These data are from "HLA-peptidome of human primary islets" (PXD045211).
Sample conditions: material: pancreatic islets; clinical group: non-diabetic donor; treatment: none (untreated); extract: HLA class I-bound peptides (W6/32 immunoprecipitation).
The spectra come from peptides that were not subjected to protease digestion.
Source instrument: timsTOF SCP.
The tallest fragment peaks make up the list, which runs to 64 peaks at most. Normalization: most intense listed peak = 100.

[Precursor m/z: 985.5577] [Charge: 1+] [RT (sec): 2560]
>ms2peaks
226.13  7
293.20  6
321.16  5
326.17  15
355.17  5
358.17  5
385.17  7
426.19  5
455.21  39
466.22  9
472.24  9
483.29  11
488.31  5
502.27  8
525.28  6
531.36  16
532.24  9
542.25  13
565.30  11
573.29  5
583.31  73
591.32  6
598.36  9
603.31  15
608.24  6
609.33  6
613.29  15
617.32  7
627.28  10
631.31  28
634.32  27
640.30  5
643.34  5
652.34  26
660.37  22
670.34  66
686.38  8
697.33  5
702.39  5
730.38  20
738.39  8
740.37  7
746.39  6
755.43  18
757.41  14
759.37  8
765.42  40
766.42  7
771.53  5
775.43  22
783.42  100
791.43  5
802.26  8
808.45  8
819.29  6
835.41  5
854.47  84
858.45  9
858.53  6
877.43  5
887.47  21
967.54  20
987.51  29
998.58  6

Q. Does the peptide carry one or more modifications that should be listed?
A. Nope.

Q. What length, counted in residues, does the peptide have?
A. Peptide length = 9 residues.

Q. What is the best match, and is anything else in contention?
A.
* PLDEKSLAL 99%

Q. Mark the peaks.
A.
- 326.17: b3
- 358.17: int. LDE
- 455.21: b4
- 531.36: y5
- 565.30: b5-H2O
- 583.31: b5
- 652.34: b6-H2O
- 670.34: b6
- 755.43: a7
- 757.41: y7-H2O
- 765.42: b7-H2O
- 766.42: b7-H2O isotope
- 775.43: y7
- 783.42: b7
- 854.47: b8
- 967.54: parent-H2O

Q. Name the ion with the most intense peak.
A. Assignment for m/z 783.42: b7, i.e. the first 7 residues (PLDEKSL), charge 1+.

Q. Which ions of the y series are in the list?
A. y5 and y7.

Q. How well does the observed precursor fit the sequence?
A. A theoretical m/z of 985.5564 puts the error at +1.3 ppm.

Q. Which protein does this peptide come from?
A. Mortality factor 4-like protein 1 (MORF4L1, Q9UBU8), residues 317 to 325 (not unique: other genes encoding it, 1).